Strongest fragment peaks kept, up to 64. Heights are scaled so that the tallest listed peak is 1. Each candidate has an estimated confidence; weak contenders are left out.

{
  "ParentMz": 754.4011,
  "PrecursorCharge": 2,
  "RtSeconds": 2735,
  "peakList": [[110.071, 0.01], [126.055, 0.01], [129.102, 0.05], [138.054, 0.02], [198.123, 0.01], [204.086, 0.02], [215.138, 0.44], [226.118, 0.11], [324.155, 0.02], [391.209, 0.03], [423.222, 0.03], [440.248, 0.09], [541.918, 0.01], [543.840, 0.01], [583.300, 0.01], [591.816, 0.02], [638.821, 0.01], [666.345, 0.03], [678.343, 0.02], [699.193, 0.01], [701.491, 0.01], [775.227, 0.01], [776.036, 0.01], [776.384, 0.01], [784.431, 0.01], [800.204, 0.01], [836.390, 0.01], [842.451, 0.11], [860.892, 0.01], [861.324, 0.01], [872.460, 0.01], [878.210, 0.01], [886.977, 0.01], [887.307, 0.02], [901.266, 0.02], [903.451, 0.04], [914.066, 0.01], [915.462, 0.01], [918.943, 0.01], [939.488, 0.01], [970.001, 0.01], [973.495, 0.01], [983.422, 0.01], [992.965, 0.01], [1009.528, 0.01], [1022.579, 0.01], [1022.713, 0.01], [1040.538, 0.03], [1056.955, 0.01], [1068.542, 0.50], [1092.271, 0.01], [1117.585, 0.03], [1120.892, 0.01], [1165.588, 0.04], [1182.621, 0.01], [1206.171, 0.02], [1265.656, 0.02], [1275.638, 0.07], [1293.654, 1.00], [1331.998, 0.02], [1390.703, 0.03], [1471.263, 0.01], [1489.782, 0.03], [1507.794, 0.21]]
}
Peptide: GPVHPGPLSPEPQPV (almost certain)
Mods: none
Molecular formula: C69H106N18O20
Precursor error: +3.0 ppm
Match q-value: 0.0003
Protein: Phosphatidylinositol-4,5-bisphosphate 4-phosphatase (PIP4P1, F6RQE7)
Position in protein: 154-168
Annotation: 110.071 -> H immonium; 198.123 -> PQ-CO internal; 215.138 -> y2; 226.118 -> PQ internal; 324.155 -> PEP internal; 391.209 -> b4; 423.222 -> y4-NH3; 440.248 -> y4; 583.300 -> b12++; 638.821 -> b13-NH3++; 666.345 -> y6; 842.451 -> b9; 1068.542 -> b11; 1117.585 -> y11; 1165.588 -> b12; 1265.656 -> a13; 1275.638 -> b13-H2O; 1293.654 -> b13; 1390.703 -> b14

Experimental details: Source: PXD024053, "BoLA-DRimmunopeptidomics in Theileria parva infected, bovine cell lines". Sampled organism(s): Bos taurus. Proteolytic digestion was not part of the sample preparation.